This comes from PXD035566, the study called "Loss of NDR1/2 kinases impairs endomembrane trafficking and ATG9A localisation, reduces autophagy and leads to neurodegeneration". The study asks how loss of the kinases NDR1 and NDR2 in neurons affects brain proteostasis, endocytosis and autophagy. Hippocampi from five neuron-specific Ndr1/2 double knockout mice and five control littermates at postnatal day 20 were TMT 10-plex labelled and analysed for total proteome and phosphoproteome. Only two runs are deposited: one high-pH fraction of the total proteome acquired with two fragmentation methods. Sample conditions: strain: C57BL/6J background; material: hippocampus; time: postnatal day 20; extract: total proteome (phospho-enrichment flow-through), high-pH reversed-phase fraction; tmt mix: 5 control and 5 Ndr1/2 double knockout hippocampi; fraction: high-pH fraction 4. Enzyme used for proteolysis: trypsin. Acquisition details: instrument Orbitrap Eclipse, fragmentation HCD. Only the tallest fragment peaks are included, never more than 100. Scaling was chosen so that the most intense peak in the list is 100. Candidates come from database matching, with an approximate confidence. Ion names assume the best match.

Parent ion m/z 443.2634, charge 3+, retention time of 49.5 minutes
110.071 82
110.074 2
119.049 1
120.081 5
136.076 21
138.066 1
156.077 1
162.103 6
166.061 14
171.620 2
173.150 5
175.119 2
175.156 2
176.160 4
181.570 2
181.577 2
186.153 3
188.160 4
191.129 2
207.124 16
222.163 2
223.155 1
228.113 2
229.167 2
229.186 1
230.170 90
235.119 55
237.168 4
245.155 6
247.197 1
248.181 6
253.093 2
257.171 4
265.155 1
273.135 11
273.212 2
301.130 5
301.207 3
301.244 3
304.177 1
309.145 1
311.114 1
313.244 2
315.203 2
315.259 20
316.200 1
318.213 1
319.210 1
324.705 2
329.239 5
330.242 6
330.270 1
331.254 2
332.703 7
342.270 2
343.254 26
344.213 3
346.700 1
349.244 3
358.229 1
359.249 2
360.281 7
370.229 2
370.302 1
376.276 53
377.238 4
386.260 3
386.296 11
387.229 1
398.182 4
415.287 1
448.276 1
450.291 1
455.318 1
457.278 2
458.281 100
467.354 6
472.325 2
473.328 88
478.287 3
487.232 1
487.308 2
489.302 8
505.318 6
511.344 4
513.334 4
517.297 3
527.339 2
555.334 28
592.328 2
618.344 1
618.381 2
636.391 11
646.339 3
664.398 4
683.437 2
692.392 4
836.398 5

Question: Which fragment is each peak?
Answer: 376.28 y(1) +K[+229.1629], 473.33 y(2) +P, 237.17 y(2)^2+, 636.39 y(3) +Y, 387.23 y(4)^2+ +H, 343.25 b(1) +[+229.1629]-L, 458.28 b(2) +D, 555.33 b(3) +P, 692.39 b(4) +H, 346.70 b(4)^2+, 359.25 y(1)-NH3, 455.32 y(2)-H2O, 618.38 y(3)-H2O, 315.26 a(1), 527.34 a(3), 664.40 a(4), 207.12 internal-PH-CO, 235.12 internal-PH, 273.14 internal-HY-CO, 301.13 internal-HY, 398.18 internal-PHY, 110.07 imm H, 136.08 imm Y, 230.17 intact tag

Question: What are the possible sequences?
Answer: [+229.1629]-LDPHYPK[+229.1629]
Est. probability: 99%
Lower-ranked matches: none close